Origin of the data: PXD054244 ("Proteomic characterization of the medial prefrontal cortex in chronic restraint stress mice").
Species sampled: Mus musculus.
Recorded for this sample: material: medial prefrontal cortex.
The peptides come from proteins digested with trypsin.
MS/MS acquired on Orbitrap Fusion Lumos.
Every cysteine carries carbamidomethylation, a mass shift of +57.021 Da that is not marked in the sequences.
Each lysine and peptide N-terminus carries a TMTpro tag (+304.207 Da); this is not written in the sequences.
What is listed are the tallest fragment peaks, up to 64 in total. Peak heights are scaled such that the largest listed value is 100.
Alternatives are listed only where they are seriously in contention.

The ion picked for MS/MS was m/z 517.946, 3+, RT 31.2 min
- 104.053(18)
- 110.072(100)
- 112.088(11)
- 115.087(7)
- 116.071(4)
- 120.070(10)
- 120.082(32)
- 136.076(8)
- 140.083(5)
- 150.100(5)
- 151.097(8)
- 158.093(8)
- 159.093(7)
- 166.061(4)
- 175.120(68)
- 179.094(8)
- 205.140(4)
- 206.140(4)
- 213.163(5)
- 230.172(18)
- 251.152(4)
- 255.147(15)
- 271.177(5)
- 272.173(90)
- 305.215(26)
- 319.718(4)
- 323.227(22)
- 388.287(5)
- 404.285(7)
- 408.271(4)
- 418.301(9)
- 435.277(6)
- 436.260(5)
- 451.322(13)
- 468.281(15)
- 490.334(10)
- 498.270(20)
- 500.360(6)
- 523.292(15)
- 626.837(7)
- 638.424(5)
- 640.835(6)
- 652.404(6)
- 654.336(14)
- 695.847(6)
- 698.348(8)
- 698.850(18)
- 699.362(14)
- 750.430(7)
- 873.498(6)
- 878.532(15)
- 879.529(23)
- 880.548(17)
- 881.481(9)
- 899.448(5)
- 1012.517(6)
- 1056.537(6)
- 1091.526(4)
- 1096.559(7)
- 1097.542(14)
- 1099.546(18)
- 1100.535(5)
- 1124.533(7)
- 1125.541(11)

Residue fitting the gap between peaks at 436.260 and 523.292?
Between the peaks lies a gap of 87.032, matching serine (S), for which the residue mass is 87.032.

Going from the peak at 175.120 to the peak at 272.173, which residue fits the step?
Here the gap is 97.053, a match for proline (P) with its residue mass of 97.053.

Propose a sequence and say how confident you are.
#1 MSMMIRPEPR [secure]

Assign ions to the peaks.
104.053 is immonium M, 112.088 is immonium R-17, 158.093 is y1-17, 175.120 is y1, 255.147 is y2-17, 272.173 is y2, 305.215 is cleaved tag, 408.271 is a1, 436.260 is b1, 498.270 is y4, 523.292 is b2, 640.835 is b8(2+), 654.336 is b3, 750.430 is y6-17, 881.481 is y7-17, 1012.517 is y8-17, 1099.546 is y9-17